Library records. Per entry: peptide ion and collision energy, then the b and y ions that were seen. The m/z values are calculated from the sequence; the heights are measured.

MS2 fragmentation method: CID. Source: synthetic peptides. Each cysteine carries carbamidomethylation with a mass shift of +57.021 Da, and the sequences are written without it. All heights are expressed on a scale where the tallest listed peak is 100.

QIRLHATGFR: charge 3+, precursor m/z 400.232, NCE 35
161.597	1	y(2)++
175.119	5	y(1)
199.629	1	b(3)++
240.632	2	y(4)++
242.150	2	b(2)
256.171	1	b(4)++
276.150	5	y(5)++
322.187	3	y(2)
324.701	65	b(5)++
344.680	10	y(6)++
360.219	37	b(6)++
379.209	53	y(3)
398.251	1	b(3)
410.743	7	b(7)++
439.254	2	b(8)++
479.272	25	y(8)++
480.257	100	y(4)
511.335	5	b(4)
512.788	7	b(9)++
535.815	8	y(9)++
551.294	90	y(5)
648.394	9	b(5)
688.353	1	y(6)
719.431	1	b(6)
801.437	1	y(7)
820.479	1	b(7)
877.500	1	b(8)
1024.569	1	b(9)

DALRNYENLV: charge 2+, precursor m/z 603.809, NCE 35
187.071	2	b(2)
231.170	3	y(2)
285.653	1	b(5)++
300.155	1	b(3)
345.213	2	y(3)
367.185	1	b(6)++
431.706	3	b(7)++
454.235	1	y(7)++
456.257	4	b(4)
474.256	3	y(4)
488.728	25	b(8)++
510.777	2	y(8)++
545.270	100	b(9)++
570.299	6	b(5)
637.319	1	y(5)
733.363	6	b(6)
751.362	2	y(6)
862.405	12	b(7)
907.463	2	y(7)
976.448	21	b(8)
1020.547	1	y(8)
1089.532	5	b(9)
1091.584	1	y(9)

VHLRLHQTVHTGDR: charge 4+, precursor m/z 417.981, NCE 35
169.445	1	b(4)+++
175.119	5	y(1)
224.611	3	y(4)++
237.135	29	b(2)
253.664	2	b(4)++
262.468	1	y(7)+++
290.146	1	y(2)
293.141	6	y(5)++
310.206	1	b(5)++
329.195	3	b(8)+++
342.675	1	y(6)++
347.167	7	y(3)
350.219	2	b(3)
350.841	1	y(9)+++
362.217	1	b(9)+++
378.735	7	b(6)++
388.535	1	y(10)+++
393.199	56	y(7)++
407.904	16	b(10)+++
440.569	5	y(11)+++
441.586	3	b(11)+++
442.764	2	b(7)++
448.215	19	y(4)
457.228	2	y(8)++
478.264	100	y(12)+++
493.288	11	b(8)++
498.936	11	b(13)+++
506.320	1	b(4)
523.950	23	y(13)+++
525.757	1	y(9)++
542.822	10	b(9)++
582.299	1	y(10)++
585.274	4	y(5)
611.352	4	b(10)++
619.404	1	b(5)
661.876	1	b(11)++
684.342	1	y(6)
690.386	1	b(12)++
716.892	1	y(12)++
747.900	1	b(13)++
756.463	1	b(6)
785.390	1	y(7)
785.422	1	y(13)++
884.521	1	b(7)
913.449	1	y(8)
985.569	1	b(8)
1084.637	1	b(9)

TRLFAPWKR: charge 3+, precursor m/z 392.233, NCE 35
152.111	1	y(2)++
175.119	11	y(1)
186.124	1	b(3)++
258.156	5	b(2)
259.658	3	b(4)++
293.677	100	y(4)++
295.176	4	b(5)++
303.214	20	y(2)
329.195	15	y(5)++
343.703	7	b(6)++
371.240	8	b(3)
402.729	1	y(6)++
436.742	1	b(7)++
459.271	5	y(7)++
489.293	35	y(3)
518.309	28	b(4)
537.322	1	y(8)++
586.346	53	y(4)
589.346	66	b(5)
657.383	3	y(5)
686.398	1	b(6)
804.452	1	y(6)
872.478	1	b(7)
917.536	1	y(7)

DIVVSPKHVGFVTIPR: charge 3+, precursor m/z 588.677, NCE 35
175.119	1	y(1)
193.132	1	y(3)++
229.118	22	b(2)
272.172	5	y(2)
293.190	1	y(5)++
328.187	23	b(3)
366.724	2	y(6)++
370.221	1	b(7)++
385.256	6	y(3)
395.235	1	y(7)++
427.255	8	b(4)
438.751	8	b(8)++
444.769	6	y(8)++
486.303	39	y(4)
488.285	12	b(9)++
514.287	9	b(5)
516.795	7	b(10)++
577.346	9	y(10)++
585.372	1	y(5)
611.340	1	b(6)
625.872	37	y(11)++
639.864	7	b(12)++
669.388	82	y(12)++
690.388	4	b(13)++
718.922	98	y(13)++
732.440	14	y(6)
739.435	1	b(7)
746.930	2	b(14)++
768.456	100	y(14)++
789.462	40	y(7)
795.456	1	b(15)++
876.494	8	b(8)
888.530	6	y(8)
975.562	1	b(9)
1025.589	6	y(9)
1032.584	1	b(10)
1153.684	1	y(10)
1179.652	1	b(11)
1250.737	1	y(11)
1278.720	1	b(12)
1337.769	1	y(12)
1379.768	1	b(13)

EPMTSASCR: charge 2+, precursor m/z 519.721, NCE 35
175.119	8	y(1)
290.629	1	y(5)++
335.150	17	y(2)
341.153	7	y(6)++
358.143	1	b(3)
406.673	52	y(7)++
422.182	97	y(3)
455.199	6	y(8)++
459.191	3	b(4)
493.219	100	y(4)
546.223	3	b(5)
580.251	98	y(5)
617.260	1	b(6)
681.298	57	y(6)
704.292	1	b(7)
812.339	12	y(7)
864.323	2	b(8)
909.392	5	y(8)

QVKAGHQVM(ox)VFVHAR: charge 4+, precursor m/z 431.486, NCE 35
161.433	1	y(4)+++
175.119	9	y(1)
192.111	25	y(3)++
210.455	5	y(5)+++
214.137	1	b(4)++
228.134	4	b(2)
241.645	12	y(4)++
243.478	2	y(6)+++
246.156	26	y(2)
250.473	2	b(7)+++
292.490	4	y(7)+++
311.177	13	b(6)++
315.180	14	y(5)++
325.513	3	y(8)+++
332.508	6	b(9)+++
356.229	5	b(3)
364.714	10	y(6)++
368.199	17	y(9)+++
375.206	13	b(7)++
383.215	100	y(3)
414.553	45	b(11)+++
424.741	4	b(8)++
427.266	26	b(4)
438.231	12	y(7)++
447.576	6	b(12)+++
456.572	23	y(12)+++
482.283	68	y(4)
484.288	3	b(5)
487.766	74	y(8)++
493.263	13	b(13)+++
498.258	8	b(9)++
499.270	52	y(13)+++
532.293	16	y(14)+++
547.792	21	b(10)++
551.795	33	y(9)++
620.324	3	y(10)++
621.327	10	b(11)++
621.347	10	b(6)
629.352	18	y(5)
670.861	2	b(12)++
684.354	2	y(12)++
728.420	6	y(6)
739.390	1	b(13)++
748.401	2	y(13)++
749.405	1	b(7)
848.474	1	b(8)
875.456	2	y(7)

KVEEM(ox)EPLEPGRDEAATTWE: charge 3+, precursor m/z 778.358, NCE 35
228.171	1	b(2)
317.149	6	b(5)++
334.140	11	y(2)
357.213	1	b(3)
430.197	2	b(7)++
435.187	6	y(3)
486.256	2	b(4)
536.235	8	y(4)
539.744	1	y(9)++
551.260	5	b(9)++
568.254	1	y(10)++
599.787	3	b(10)++
607.272	5	y(5)
616.781	17	y(11)++
628.297	1	b(11)++
633.291	2	b(5)
678.309	5	y(6)
681.302	5	y(12)++
706.348	3	b(12)++
762.334	4	b(6)
763.861	6	b(13)++
786.370	1	y(14)++
807.352	1	y(7)
828.383	7	b(14)++
850.892	1	y(15)++
859.387	1	b(7)
863.901	14	b(15)++
899.420	45	b(16)++
922.379	1	y(8)
924.409	1	y(16)++
949.944	47	b(17)++
972.471	4	b(8)
988.931	1	y(17)++
1000.467	100	b(18)++
1053.452	2	y(18)++
1078.480	1	y(9)
1093.507	47	b(19)++
1101.513	9	b(9)
1135.501	1	y(10)
1198.566	2	b(10)
1232.554	4	y(11)
1255.588	1	b(11)
1361.597	1	y(12)

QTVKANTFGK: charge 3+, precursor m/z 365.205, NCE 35
147.113	6	y(1)
176.105	2	y(3)++
204.134	11	y(2)
226.629	6	y(4)++
229.142	1	b(4)++
230.114	7	b(2)
264.661	1	b(5)++
283.650	10	y(5)++
319.169	22	y(6)++
329.182	6	b(3)
351.203	30	y(3)
383.216	80	y(7)++
432.751	100	y(8)++
452.250	19	y(4)
457.277	5	b(4)
474.251	24	b(9)++
483.274	31	y(9)++
528.314	1	b(5)
566.293	8	y(5)
637.330	2	y(6)

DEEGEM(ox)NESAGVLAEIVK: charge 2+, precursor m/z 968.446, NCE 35
359.265	10	y(3)
374.119	2	b(3)
431.141	1	b(4)
450.282	1	y(9)++
488.308	21	y(4)
493.798	1	y(10)++
558.319	1	y(11)++
559.345	35	y(5)
560.183	12	b(5)
615.340	1	y(12)++
672.429	100	y(6)
707.219	8	b(6)
753.379	3	y(14)++
771.497	11	y(7)
781.890	18	y(15)++
821.262	7	b(7)
828.519	75	y(8)
846.411	44	y(16)++
899.556	39	y(9)
910.933	3	y(17)++
950.304	43	b(8)
986.588	79	y(10)
1037.336	10	b(9)
1108.374	17	b(10)
1115.631	27	y(11)
1165.395	4	b(11)
1229.674	48	y(12)
1264.463	42	b(12)
1376.709	33	y(13)
1377.547	27	b(13)
1448.585	16	b(14)
1505.752	4	y(14)
1562.773	11	y(15)
1577.627	15	b(15)
1690.711	12	b(16)
1691.816	4	y(16)
1789.780	12	b(17)

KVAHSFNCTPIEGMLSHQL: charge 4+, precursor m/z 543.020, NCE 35
175.104	1	b(5)+++
199.113	1	y(3)++
224.127	1	b(6)+++
228.171	1	b(2)
260.160	3	y(2)
262.142	1	b(7)+++
262.153	1	b(5)++
299.171	9	y(5)++
299.208	9	b(3)
335.687	1	b(6)++
349.168	8	b(9)+++
364.692	5	y(6)++
381.519	6	b(10)+++
393.202	12	y(7)++
397.219	15	y(3)
419.213	15	b(11)+++
436.267	5	b(4)
457.724	19	y(8)++
462.227	24	b(12)+++
472.724	4	b(8)++
481.235	39	b(13)+++
484.251	60	y(4)
514.266	52	y(9)++
523.248	23	b(9)++
523.299	23	b(5)
524.915	24	b(14)+++
562.609	46	b(15)+++
562.792	46	y(10)++
571.774	12	b(10)++
591.620	31	b(16)+++
597.336	37	y(5)
613.316	4	y(11)++
624.291	2	y(16)+++
628.316	43	b(11)++
637.306	10	b(17)+++
670.367	11	b(6)
692.838	23	b(12)++
693.331	40	y(12)++
721.348	97	b(13)++
728.376	7	y(6)
750.353	7	y(13)++
784.410	1	b(7)
785.397	15	y(7)
786.869	100	b(14)++
843.411	4	b(15)++
867.403	1	y(15)++
886.927	1	b(16)++
914.440	6	y(8)
944.441	1	b(8)
955.456	2	b(17)++
971.451	1	y(17)++
1019.485	1	b(18)++
1020.985	1	y(18)++
1027.524	1	y(9)
1045.488	1	b(9)
1124.577	1	y(10)